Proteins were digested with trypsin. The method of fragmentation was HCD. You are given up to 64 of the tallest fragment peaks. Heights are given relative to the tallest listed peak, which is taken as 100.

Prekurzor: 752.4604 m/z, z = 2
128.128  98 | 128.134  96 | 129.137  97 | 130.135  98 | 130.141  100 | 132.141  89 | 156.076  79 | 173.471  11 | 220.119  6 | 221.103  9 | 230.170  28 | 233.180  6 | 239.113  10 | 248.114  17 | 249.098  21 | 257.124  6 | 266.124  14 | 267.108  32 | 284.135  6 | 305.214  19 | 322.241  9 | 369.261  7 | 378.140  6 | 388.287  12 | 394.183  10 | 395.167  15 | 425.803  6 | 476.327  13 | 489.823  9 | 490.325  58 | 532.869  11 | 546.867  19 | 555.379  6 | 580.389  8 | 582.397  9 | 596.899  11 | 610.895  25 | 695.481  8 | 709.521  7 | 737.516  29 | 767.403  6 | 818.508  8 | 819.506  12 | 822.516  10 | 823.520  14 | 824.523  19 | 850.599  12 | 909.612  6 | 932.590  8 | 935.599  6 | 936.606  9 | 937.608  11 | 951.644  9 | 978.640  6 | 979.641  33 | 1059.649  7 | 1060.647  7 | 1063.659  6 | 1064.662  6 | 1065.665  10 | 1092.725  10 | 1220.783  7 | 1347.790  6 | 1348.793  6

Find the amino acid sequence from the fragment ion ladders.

From precursor m/z 752.4604 and charge 2+, the neutral mass comes to 1502.906 Da.

For the y series, read from the C-terminus and start from water plus a proton (19.018):
y1 156.076: +137.058 = H
y2 284.135: +128.059 = Q
y(n) 767.403: +483.268 = unidentified residues
Remainder from the last y ion to MH+: 736.51 = K(+304.21) with the terminal +304.21

Here is the b series, read from the N-terminus and starting from a proton (1.007):
b1 737.516: +736.509 = K(+304.21) with the terminal +304.21
b2 850.599: +113.083 = L/I
b3 979.641: +129.042 = E
b4 1092.725: +113.084 = L/I
b5 1220.783: +128.058 = Q
How far from the last b ion to MH+ minus water? 265.12 = a gap (could be H + Q, in either order)

The assignment is [+304.2054]-K[+304.2054]LEIQQH, and calculation gives its mass as 1502.903 Da. These steps cannot tell L from I.

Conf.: 0.99
Assignments:
ion	m/z
y1	156.076
y2-H2O	266.124
y2-NH3	267.108
y2	284.135
cleaved tag	305.214
y3-H2O	394.183
y3-NH3	395.167
b4 2+	546.867
b5 2+	610.895
a1	709.521
b1	737.516
y6	767.403
b2	850.599
a3	951.644
b3	979.641
b4	1092.725
b5	1220.783